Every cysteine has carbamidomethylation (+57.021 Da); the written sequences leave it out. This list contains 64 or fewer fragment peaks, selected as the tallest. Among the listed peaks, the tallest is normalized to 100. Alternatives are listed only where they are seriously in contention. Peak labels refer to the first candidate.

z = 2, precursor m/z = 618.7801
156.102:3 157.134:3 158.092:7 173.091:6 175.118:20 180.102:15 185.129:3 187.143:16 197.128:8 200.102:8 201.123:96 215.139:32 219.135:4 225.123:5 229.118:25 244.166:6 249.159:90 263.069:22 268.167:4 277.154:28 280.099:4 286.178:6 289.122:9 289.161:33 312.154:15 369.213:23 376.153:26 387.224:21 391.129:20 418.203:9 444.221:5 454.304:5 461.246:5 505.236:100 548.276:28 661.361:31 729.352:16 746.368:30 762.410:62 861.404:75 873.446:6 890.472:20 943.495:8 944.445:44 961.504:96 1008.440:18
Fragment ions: 158.092 -> y_1-NH3, 175.118 -> y_1, 201.123 -> a_2, 229.118 -> b_2, 263.069 -> int M[+15.9949]D, 289.161 -> y_3, 312.154 -> b_3-CH4SO, 376.153 -> b_3, 391.129 -> int M[+15.9949]DQ, 418.203 -> y_4, 505.236 -> y_5, 729.352 -> y_7-NH3, 861.404 -> y_8, 944.445 -> y_9-CH4SO, 1008.440 -> y_9
Candidate: DIM[+15.9949]DQISEGGR
How sure: high
Chemical formula: C48H81N15O21S
Calculated monoisotopic mass: 1235.5452 Da
Mass error: +0.3 ppm
Matched intensity: 47%
Bonds covered: 6 of 10
Order not fixed by the main ion series: D1-I2, D4-I6

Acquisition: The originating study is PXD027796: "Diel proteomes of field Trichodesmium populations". Field populations of the nitrogen-fixing cyanobacterium Trichodesmium were sampled over a diel cycle in the subtropical Atlantic to follow day-night oscillations of the proteome. Colonies were collected in biological triplicate at several time points, and the study asks how photosynthesis and nitrogen fixation can occur together during the day. Sample conditions: organism: Trichodesmium; material: colonies of mixed morphology; setting: open ocean surface, subtropical Atlantic; extract: SDS protein extract, tryptic digest. The peptides result from digestion with trypsin. Which instrument? Q Exactive HF.